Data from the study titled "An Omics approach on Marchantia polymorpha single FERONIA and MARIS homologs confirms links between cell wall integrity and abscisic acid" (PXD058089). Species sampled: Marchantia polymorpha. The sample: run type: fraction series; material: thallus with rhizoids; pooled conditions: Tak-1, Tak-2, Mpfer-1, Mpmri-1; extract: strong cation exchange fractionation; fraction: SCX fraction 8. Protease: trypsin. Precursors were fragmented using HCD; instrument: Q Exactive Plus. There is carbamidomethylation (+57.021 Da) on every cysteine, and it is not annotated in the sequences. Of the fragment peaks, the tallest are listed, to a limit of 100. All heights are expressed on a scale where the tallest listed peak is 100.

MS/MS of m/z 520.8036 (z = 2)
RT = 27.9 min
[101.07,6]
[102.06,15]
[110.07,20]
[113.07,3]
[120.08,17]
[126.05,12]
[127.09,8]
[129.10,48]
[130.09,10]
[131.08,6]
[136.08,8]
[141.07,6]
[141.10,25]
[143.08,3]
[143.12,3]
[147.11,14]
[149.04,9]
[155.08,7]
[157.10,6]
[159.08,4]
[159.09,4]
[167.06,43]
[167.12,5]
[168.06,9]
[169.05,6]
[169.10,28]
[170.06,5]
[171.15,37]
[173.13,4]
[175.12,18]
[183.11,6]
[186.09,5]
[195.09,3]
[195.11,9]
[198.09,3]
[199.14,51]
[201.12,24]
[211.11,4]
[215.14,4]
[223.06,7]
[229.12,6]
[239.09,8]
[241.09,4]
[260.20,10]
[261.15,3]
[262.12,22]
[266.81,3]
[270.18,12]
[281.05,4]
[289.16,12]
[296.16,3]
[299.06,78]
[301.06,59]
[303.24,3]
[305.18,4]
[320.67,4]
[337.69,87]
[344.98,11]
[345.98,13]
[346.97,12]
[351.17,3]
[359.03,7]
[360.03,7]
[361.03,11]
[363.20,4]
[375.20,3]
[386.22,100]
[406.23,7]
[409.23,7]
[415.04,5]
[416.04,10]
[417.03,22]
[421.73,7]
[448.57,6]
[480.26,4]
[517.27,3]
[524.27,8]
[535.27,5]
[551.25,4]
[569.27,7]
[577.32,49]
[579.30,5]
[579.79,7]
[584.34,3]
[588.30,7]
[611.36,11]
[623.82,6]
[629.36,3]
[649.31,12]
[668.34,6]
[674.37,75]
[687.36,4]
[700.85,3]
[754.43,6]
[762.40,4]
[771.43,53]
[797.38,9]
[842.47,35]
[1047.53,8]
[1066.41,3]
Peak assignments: 175.12 is y1, 409.23 is y3, 480.26 is y4, 577.32 is y5, 289.16 is y5(2+), 674.37 is y6, 337.69 is y6(2+), 771.43 is y7, 386.22 is y7(2+), 842.47 is y8, 421.73 is y8(2+), 199.14 is b2, 270.18 is b3, 171.15 is a2, 141.10 is int AP-28, 167.12 is int PP-28, 169.10 is int AP, 195.11 is int PP, 363.20 is int APPP, 110.07 is imm H
Leading candidate: VVAPPPAPHR (confidence 99%)
Modified residues: none
Chemical formula: C48H77N15O11
Calculated monoisotopic mass: 1039.5927 Da
Mass error: -0.0 ppm
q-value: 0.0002
Order taken from the database: P8-H9